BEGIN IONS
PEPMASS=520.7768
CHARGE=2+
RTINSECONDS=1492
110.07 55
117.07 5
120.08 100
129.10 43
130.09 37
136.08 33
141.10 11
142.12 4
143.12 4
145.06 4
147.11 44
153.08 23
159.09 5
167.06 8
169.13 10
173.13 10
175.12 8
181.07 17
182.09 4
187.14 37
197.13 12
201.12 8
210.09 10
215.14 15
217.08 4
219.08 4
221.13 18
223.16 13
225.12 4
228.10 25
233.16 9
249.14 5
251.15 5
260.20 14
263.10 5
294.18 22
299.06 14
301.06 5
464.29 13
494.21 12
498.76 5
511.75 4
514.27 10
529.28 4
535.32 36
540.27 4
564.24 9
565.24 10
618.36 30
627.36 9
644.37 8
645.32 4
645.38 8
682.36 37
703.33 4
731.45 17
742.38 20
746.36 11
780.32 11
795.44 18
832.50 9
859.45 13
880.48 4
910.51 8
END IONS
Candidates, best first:
- GSTLM(ox)AGFLK: 0.99
Modifications: oxidation on M5
Theoretical neutral mass: 1039.5372 Da
Precursor mass error: +1.8 ppm
Bond coverage: 7 of 9
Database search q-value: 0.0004
From protein: Sodium/myo-inositol cotransporter (Slc5a3, Q9JKZ2)
Protein positions: 297-306
Species: Mus musculus
Interpreted peaks: 117.07 a2, 120.08 F immonium, 129.10 y1-H2O, 130.09 y1-NH3, 145.06 b2, 147.11 y1, 228.10 b3-H2O, 260.20 y2, 464.29 y4, 535.32 y5, 618.36 y6-CH4SO, 682.36 y6, 795.44 y7, 832.50 y8-CH4SO

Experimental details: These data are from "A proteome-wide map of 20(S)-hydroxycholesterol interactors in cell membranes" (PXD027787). Sample origin: Mus musculus. Sample details: strain: NIH3T3; material: cell lysate; extract: biotinylated 20(S)-hydroxycholesterol probe pulldown. The digestion used trypsin. The spectra were recorded with HCD fragmentation.